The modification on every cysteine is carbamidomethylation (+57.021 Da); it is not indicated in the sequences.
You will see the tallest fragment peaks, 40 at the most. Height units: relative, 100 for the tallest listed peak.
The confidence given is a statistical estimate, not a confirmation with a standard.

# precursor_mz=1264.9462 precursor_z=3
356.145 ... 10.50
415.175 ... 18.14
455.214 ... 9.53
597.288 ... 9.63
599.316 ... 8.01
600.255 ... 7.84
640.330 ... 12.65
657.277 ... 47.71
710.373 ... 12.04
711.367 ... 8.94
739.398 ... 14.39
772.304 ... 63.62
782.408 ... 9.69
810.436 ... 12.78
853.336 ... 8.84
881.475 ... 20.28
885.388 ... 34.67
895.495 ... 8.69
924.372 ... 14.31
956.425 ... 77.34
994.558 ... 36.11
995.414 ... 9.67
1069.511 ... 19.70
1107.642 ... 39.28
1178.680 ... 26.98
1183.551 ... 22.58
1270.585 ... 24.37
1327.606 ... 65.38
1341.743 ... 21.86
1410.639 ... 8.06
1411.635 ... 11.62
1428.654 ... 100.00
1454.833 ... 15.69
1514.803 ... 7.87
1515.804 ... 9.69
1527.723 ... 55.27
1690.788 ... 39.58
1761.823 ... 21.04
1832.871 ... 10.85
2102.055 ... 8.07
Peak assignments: 356.145 internal PEE, 455.214 internal PEEV, 597.288 internal PEEVAA, 640.330 b_6, 739.398 b_7, 810.436 b_8, 881.475 b_9, 994.558 b_10, 1107.642 b_11, 1178.680 b_12, 1341.743 b_13, 1454.833 b_14, 1527.723 y_29(2+)
Top hit: VGKPEEVAALIAYLCSEDAAYVTGSNIAINGGQHM(+15.99)Q
Reliability: 0.90
Molecular formula: C163H258N44O56S2; Calculated mass: 3791.8135 Da; Error: +0.9 ppm; Bonds covered: 9 of 35; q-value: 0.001; Protein match: Beta-ketoacyl-ACP reductase (BJN34_11080, A0A1U9UPA3); Position in protein: 212-247; Species: Cupriavidus necator

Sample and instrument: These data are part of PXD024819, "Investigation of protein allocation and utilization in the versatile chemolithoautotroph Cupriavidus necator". Organism of origin: Cupriavidus necator H16. Sample conditions: strain: H16 (DSM 428); genome: GCA_000009285.2; material: whole cells; setting: chemostat steady state; medium: minimal medium, ammonium limitation (fructose carbon source); dilution rate: 0.20 per hour. The protease used was trypsin. The instrument in this experiment was Q Exactive HF; ions were fragmented by HCD.